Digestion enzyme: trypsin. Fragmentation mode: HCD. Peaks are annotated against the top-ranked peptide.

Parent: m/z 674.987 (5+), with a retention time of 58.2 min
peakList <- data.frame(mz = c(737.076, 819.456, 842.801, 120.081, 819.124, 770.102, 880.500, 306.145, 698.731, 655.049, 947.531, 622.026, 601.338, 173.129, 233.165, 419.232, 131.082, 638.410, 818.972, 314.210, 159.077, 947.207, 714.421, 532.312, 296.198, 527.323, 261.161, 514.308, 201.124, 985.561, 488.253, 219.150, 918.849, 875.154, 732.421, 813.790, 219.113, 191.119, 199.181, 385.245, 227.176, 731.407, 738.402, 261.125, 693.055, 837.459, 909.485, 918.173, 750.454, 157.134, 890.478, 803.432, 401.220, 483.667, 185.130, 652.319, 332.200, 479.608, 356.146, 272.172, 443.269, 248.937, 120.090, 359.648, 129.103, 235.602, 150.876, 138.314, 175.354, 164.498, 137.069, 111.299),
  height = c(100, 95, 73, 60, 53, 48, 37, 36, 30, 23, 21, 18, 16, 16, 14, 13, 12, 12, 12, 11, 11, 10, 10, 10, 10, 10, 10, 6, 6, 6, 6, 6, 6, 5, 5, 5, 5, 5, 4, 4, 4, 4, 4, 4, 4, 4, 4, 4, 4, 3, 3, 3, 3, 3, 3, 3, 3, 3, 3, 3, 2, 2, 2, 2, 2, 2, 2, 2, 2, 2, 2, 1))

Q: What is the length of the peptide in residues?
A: The peptide has 31 residues.

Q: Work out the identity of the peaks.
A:
* 120.081 = Imm-F
* 131.082 = a2
* 157.134 = LA-CO internal
* 159.077 = b2
* 173.129 = LS-CO internal
* 185.130 = LA internal
* 191.119 = AF-CO internal
* 199.181 = LL-CO internal
* 201.124 = LS internal
* 219.113 = AF internal
* 227.176 = LL internal
* 233.165 = FL-CO internal
* 261.161 = FL internal
* 272.172 = y2
* 296.198 = LLS-H2O internal
* 306.145 = b3
* 314.210 = LLS internal
* 332.200 = AFL internal
* 385.245 = SILA internal
* 401.220 = b4-H2O
* 419.232 = b4
* 514.308 = b5-H2O
* 532.312 = b5
* 601.338 = b6-H2O
* 622.026 = y17³⁺
* 638.410 = y5
* 655.049 = y18³⁺
* 698.731 = y19³⁺
* 714.421 = b7-H2O
* 732.421 = b7
* 737.076 = y20³⁺
* 770.102 = y21³⁺
* 818.972 = y15²⁺
* 819.124 = y22³⁺
* 819.456 = y22³⁺ isotope
* 842.801 = y23³⁺
* 880.500 = y24³⁺
* 918.173 = y25³⁺
* 947.207 = y26³⁺

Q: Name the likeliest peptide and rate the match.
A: SAFLLSILAFVDMVARPSMGLVANTKPIRPR
Certainty: 0.99